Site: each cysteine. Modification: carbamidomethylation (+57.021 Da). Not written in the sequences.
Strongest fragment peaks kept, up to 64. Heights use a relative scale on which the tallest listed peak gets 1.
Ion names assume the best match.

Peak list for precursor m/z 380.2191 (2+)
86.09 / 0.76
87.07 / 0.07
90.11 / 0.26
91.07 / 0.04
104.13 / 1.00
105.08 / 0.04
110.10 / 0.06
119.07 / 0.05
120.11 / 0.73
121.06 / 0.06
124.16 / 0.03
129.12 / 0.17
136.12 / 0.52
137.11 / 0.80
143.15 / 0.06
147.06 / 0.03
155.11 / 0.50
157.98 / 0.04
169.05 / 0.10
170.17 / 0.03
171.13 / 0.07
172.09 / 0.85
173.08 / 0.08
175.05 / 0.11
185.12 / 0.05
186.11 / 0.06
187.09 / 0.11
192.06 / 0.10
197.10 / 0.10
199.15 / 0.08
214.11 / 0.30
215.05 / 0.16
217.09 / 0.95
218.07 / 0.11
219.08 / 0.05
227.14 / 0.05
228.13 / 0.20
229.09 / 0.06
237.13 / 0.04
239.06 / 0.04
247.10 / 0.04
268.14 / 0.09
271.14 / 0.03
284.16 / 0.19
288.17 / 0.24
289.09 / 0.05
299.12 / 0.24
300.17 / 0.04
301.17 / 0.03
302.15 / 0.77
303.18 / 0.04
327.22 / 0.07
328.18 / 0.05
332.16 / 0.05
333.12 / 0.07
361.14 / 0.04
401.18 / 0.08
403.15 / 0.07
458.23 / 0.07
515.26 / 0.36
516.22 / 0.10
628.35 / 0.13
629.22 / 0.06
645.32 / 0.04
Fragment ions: 155.11 (y1), 401.18 (y3), 515.26 (y5), 628.35 (y6), 137.11 (y1-H2O), 227.14 (b2-H2O), 217.09 (a2), 284.16 (b3-H2O or y2-H2O), 302.15 (y2 or b3), 86.09 (Imm-L/I), 120.11 (Imm-F), 516.22 (y5 isotope), 629.22 (y6 isotope)
Interpretation: MLGGVFK(+8.01)
Assignment confidence: confident
Chemical formula: C29[13C]6H58N6[15N]2O8S | Theoretical neutral mass: 758.4240 Da | Precursor error: -0.5 ppm | Organism: Homo sapiens | Measured neutral mass: 758.424 Da

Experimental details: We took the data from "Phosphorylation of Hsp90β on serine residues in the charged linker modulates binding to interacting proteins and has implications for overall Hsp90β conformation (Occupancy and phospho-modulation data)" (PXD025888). Origin (species): Homo sapiens. The mass spectrometer used for acquisition was Orbitrap Fusion. Low-resolution MS/MS; allow 0.5 m/z on fragment masses.